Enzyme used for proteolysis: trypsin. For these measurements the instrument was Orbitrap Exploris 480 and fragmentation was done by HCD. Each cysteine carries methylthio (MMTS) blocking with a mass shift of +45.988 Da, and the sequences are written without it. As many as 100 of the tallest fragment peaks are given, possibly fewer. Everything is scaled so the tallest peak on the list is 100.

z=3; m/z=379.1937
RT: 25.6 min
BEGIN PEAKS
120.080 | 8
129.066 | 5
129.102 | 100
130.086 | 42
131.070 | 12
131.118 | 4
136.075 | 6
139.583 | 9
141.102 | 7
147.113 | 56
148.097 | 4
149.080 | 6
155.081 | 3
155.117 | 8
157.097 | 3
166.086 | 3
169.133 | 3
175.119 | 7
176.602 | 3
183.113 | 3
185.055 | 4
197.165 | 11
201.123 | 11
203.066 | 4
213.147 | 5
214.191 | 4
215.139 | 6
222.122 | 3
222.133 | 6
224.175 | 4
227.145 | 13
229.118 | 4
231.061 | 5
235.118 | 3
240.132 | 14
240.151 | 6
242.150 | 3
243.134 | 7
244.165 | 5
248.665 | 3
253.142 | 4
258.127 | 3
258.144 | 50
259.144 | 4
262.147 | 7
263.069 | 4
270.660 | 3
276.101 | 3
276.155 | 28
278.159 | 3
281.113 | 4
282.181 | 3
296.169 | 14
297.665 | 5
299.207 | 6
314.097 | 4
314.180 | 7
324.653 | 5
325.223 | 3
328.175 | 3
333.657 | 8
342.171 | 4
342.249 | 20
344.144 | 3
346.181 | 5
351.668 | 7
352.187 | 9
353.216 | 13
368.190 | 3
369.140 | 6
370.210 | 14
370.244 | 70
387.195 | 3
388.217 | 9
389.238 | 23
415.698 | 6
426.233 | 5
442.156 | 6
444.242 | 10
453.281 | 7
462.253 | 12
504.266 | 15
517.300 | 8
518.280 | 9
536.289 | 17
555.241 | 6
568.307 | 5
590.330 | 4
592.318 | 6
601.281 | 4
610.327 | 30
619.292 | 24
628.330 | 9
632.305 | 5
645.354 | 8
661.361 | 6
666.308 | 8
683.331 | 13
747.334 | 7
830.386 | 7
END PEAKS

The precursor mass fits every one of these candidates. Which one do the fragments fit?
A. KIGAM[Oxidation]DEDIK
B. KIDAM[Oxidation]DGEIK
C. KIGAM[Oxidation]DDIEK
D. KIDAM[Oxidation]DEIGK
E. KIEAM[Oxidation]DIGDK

The answer is C. Looking at matched b and y ions, we get 7 for A, 3 for B, 10 for C, 1 for D and 1 for E.

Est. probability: 0.99
Annotation: y1-H2O (129.102) | b4 (370.244) | y1 (147.113) | y2-H2O (258.144) | y1-NH3 (130.086) | y2 (276.155) | y5 (619.292) | y3 (389.238) | a4 (342.249) | y4 (504.266) | b4-NH3 (353.216) | b7-CH4SO (683.331) | y8-CH4SO (830.386) | b3-H2O 2+ (141.102) | b5-CH4SO (453.281) | b7 (747.334) | b3 (299.207) | b6 (632.305) | b6-CH4SO (568.307) | y5-H2O (601.281) | b5 2+ (259.144) | a2 (214.191) | b2-H2O (224.175) | DDI internal (344.144) | GAM[Oxidation] internal (276.101) | IGA internal (242.150) | b3-NH3 (282.181)